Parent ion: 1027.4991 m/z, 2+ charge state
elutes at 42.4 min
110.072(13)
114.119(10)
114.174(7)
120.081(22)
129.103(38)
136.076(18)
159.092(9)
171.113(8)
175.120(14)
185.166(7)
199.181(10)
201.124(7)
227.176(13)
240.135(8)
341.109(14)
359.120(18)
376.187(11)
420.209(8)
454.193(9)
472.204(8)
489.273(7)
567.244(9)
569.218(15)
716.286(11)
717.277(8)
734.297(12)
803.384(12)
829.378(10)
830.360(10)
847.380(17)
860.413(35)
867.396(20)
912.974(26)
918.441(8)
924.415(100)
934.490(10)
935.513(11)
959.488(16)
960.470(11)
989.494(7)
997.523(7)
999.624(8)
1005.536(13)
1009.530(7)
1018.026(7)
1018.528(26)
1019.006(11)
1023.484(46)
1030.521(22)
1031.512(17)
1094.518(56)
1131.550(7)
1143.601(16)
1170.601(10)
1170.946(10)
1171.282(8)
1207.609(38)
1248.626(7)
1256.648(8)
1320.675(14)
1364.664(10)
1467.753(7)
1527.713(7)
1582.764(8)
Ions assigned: y4 420.209 | y5 567.244 | y9 867.396 | y10 924.415 | y11 1023.484 | y12 1094.518 | y13 1207.609 | y14 1320.675 | y15 1467.753 | y16 1582.764 | b3 359.120 | b4 472.204 | b6 734.297 | b7 847.380 | b8 960.470 | b9 1031.512 | y1-H2O 129.103 | y10-CH4SO 860.413 | y12-CH4SO 1030.521 | y13-CH4SO 1143.601 | b3-H2O 341.109 | b4-H2O 454.193 | b5-H2O 569.218 | b6-H2O 716.286 | b6-NH3 717.277 | b7-H2O 829.378 | b7-NH3 830.360 | internal-AV 171.113 | internal-LL-CO 199.181 | internal-LL 227.176 | internal-IDF 376.187 | internal-IDFL 489.273 | imm F 120.081
Peptide: ENDIDFLLAVGGGSVM[Oxidation]DGTK, 99%
Modifications: oxidation on M16; Calculated monoisotopic mass: 2052.9674 Da; Mass error: +7.9 ppm; Cleavages seen: 11 of 19; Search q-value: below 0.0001; Observed mass: 2052.984 Da; Order not fixed by the main ion series: E1-D3, G12-V15, D17-K20

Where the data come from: The study's record names Nitratidesulfovibrio vulgaris str. Hildenborough and Methanococcus maripaludis S2. Experimental condition: material: whole cells; medium: CCMA medium, anaerobic, 37 °C; time: stationary phase. The enzyme used for digestion was trypsin. Which instrument and fragmentation? Orbitrap Exploris 480 and HCD.